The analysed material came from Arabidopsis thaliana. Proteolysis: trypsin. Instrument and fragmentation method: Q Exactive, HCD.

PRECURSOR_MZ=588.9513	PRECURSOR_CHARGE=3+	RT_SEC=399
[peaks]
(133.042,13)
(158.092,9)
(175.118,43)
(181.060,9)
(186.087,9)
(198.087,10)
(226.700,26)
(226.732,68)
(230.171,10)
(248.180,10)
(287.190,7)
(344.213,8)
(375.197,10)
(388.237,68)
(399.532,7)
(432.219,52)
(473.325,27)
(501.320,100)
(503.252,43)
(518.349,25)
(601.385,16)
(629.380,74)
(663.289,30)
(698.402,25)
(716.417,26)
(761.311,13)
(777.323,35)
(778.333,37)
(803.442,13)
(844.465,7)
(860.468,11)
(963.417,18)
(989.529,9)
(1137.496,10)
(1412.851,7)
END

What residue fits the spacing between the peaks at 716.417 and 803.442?
Spacing 87.025 -> serine (S), residue mass 87.032.

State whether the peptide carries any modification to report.
Yes: a TMT 6/10/11-plex tag on the N-terminus and carbamidomethylation on C10.

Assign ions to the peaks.
175.118 → y1 +R
375.197 → y3 +AE
432.219 → y4 +G
503.252 → y5 +A
663.289 → y6 +C(+57.02)
777.323 → y7 +N
287.190 → b1 +(+229.16)-G
388.237 → b2 +T
501.320 → b3 +L
629.380 → b4 +Q
716.417 → b5 +S
803.442 → b6 +S
860.468 → b7 +G
158.092 → y1-NH3
698.402 → b5-H2O
473.325 → a3
601.385 → a4
186.087 → int. GQ
133.042 → immonium C(cam)
230.171 → intact tag

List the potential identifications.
{"(+229.16)-GTLQSSGQNC(+57.02)AGAER": "99%"}

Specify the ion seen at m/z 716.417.
The peak at m/z 716.417 comes from b5, that is, the first 5 residues (GTLQS), charge 1+.

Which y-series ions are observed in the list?
y1, y3, y4, y5, y6 and y7.

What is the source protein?
Aldehyde dehydrogenase 22A1 (ALDH22A1, Q0WSF1), residues 323 to 337; the same sequence is also encoded elsewhere (other genes: 4).

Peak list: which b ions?
b1, b2, b3, b4, b5, b6 and b7.